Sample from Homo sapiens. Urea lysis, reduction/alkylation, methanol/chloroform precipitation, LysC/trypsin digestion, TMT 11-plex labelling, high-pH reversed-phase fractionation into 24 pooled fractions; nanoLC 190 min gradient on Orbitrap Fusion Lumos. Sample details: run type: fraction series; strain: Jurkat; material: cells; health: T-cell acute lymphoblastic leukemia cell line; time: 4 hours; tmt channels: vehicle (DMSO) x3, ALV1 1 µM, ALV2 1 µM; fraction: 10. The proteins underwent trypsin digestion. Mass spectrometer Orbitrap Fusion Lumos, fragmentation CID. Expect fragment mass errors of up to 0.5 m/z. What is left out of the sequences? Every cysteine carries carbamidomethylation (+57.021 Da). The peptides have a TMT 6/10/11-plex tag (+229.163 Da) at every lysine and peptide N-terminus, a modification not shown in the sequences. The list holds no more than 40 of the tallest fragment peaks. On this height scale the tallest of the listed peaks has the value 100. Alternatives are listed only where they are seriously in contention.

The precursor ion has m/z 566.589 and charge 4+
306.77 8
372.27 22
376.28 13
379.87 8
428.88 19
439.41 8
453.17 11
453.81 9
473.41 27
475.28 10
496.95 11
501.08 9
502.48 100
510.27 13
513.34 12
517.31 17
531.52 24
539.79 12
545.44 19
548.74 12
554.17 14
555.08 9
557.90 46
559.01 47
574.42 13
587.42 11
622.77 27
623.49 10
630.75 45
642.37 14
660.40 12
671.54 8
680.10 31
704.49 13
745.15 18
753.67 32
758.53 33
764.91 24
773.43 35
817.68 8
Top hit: TISVQFNQLFLRPNK 0.99
Modified residues: only the fixed ones; Elemental formula: C99[13C]8H173N25[15N]2O26; Matched intensity: 51%; Backbone bonds with an ion: 9 of 14; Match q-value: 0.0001; Protein match: Integrator complex subunit 8 (INTS8, Q75QN2); Order not fixed by the main ion series: T1-S3, N7-Q8, L11-R12, P13-N14
Fragment ions:
376.28 → y1
587.42 → y3
502.48 → y6²⁺
559.01 → y7²⁺
680.10 → y9²⁺
753.67 → y10²⁺
817.68 → y11²⁺
531.52 → b3
758.53 → b5
574.42 → b8²⁺
704.49 → b10²⁺
473.41 → y2-NH3
513.34 → b3-H2O
306.77 → b4-H2O²⁺
630.75 → b9²⁺ or b4